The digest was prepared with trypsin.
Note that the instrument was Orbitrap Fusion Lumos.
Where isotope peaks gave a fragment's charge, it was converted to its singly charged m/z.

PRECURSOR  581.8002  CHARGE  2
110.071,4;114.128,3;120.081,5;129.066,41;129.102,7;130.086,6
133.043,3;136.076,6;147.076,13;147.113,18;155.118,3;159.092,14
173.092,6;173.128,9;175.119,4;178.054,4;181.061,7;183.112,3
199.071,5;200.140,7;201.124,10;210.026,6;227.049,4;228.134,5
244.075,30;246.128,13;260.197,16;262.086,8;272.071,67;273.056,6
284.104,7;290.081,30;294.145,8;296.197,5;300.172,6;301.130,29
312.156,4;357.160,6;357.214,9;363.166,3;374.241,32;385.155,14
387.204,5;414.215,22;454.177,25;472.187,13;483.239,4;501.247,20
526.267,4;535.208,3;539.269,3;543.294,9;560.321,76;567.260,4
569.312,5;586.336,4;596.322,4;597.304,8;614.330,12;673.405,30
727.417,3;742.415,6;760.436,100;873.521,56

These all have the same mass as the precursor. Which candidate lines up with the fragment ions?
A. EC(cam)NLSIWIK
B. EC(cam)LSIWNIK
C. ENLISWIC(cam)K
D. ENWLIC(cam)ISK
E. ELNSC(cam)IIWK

Answer: B
Number of matched b and y ions: 4 for A, 8 for B, 1 for C, 1 for D and 1 for E.

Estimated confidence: confident
Annotation:
m/z 129.102: y1-H2O
m/z 130.086: y1-NH3
m/z 133.043: immonium C(cam)
m/z 147.113: y1
m/z 159.092: immonium W
m/z 173.128: LS-CO internal
m/z 183.112: LS-H2O internal
m/z 200.140: NI-CO internal
m/z 201.124: LS internal
m/z 228.134: NI internal
m/z 260.197: y2
m/z 262.086: a2
m/z 272.071: b2-H2O
m/z 290.081: b2
m/z 300.172: IW internal
m/z 301.130: WN internal
m/z 357.214: y3-NH3
m/z 374.241: y3
m/z 385.155: b3-H2O
m/z 387.204: SIW internal
m/z 414.215: IWN internal
m/z 472.187: b4-H2O
m/z 501.247: SIWN internal
m/z 543.294: y4-NH3
m/z 560.321: y4
m/z 673.405: y5
m/z 760.436: y6
m/z 873.521: y7